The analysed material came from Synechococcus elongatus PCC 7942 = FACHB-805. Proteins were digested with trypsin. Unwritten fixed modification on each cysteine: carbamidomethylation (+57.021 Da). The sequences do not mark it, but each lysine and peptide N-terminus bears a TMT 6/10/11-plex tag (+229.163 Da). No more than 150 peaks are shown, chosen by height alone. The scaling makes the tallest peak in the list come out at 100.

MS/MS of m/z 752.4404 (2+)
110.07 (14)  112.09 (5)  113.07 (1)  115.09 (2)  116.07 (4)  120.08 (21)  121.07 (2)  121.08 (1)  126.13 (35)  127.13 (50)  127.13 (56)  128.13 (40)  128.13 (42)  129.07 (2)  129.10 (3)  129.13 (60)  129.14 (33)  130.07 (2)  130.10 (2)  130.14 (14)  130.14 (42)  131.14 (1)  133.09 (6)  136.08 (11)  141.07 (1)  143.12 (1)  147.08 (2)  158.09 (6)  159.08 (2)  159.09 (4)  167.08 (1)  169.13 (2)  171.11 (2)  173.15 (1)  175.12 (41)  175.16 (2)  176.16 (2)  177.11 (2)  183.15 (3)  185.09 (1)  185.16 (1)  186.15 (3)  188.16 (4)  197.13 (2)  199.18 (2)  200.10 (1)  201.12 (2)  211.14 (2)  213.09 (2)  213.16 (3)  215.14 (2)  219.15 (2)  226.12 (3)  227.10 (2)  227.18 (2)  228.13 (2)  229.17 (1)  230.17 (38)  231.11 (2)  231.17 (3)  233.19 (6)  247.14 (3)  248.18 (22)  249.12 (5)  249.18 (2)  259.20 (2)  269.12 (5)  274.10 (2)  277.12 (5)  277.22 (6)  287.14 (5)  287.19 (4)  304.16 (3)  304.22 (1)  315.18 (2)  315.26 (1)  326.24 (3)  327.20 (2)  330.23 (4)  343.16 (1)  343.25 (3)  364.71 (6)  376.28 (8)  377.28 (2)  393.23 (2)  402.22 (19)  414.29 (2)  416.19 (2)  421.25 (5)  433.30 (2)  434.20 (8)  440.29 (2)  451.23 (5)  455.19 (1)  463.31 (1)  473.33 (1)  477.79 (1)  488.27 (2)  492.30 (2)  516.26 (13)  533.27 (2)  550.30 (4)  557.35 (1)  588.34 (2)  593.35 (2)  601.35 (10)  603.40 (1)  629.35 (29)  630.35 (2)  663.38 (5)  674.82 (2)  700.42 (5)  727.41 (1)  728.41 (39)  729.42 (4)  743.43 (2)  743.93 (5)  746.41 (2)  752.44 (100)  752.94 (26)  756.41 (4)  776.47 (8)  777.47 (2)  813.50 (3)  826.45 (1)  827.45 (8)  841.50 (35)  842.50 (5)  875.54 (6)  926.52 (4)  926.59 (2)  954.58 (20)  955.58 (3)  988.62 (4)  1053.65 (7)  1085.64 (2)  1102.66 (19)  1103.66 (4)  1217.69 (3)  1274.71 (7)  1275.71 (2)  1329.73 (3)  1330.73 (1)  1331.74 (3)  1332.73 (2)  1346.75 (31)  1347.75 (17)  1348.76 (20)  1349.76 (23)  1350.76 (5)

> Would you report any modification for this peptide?
No.

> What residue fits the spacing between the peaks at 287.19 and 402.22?
Subtraction gives 115.03, which matches the residue mass of aspartate (D) (115.03).

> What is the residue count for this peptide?
Length: 11 residues.

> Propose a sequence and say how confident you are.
{"GDNLVLLVFER": 0.99}

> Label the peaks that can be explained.
112.09: Imm-R-NH3; 120.08: Imm-F; 121.08: Imm-F isotope; 126.13: tag reporter; 127.13: tag reporter; 127.13: tag reporter; 128.13: tag reporter; 128.13: tag reporter; 129.13: tag reporter; 129.14: tag reporter; 130.14: tag reporter; 130.14: tag reporter; 131.14: tag reporter; 158.09: y1-NH3; 175.12: y1; 185.16: int LV-CO; 199.18: int LL-CO; 213.16: int LV; 219.15: int VF-CO; 227.18: int LL; 228.13: int NL; 230.17: tag ion; 231.17: tag ion isotope; 247.14: int VF; 249.12: int FE-CO; 259.20: a1; 277.12: int FE; 287.14: y2-NH3; 287.19: b1; 304.16: y2; 326.24: int LVL; 327.20: int NLV; 343.16: int DNL; 402.22: b2; 434.20: y3-NH3; 440.29: int NLVL; 451.23: y3; 488.27: a3; 516.26: b3; 533.27: y4-NH3; 550.30: y4; 601.35: a4; 629.35: b4; 630.35: b4 isotope; 663.38: y5; 700.42: a5; 728.41: b5; 729.42: b5 isotope; 743.93: prec-NH3++; 752.44: prec++; 752.94: prec++ isotope; 776.47: y6; 777.47: y6 isotope; 813.50: a6; 841.50: b6; 842.50: b6 isotope; 875.54: y7; 926.59: a7; 954.58: b7; 955.58: b7 isotope; 988.62: y8; 1053.65: b8; 1085.64: y9-NH3; 1102.66: y9; 1103.66: y9 isotope; 1217.69: y10

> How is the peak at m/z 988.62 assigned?
Identity of m/z 988.62: y8 - the last 8 residues (LVLLVFER), charge 1+.

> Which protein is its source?
DNA-directed RNA polymerase subunit beta' (rpoC2, Q31N15), residues 975 to 985 (shared; other genes: 1).

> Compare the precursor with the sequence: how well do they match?
Theoretical m/z = 752.4403, thus error = +0.2 ppm.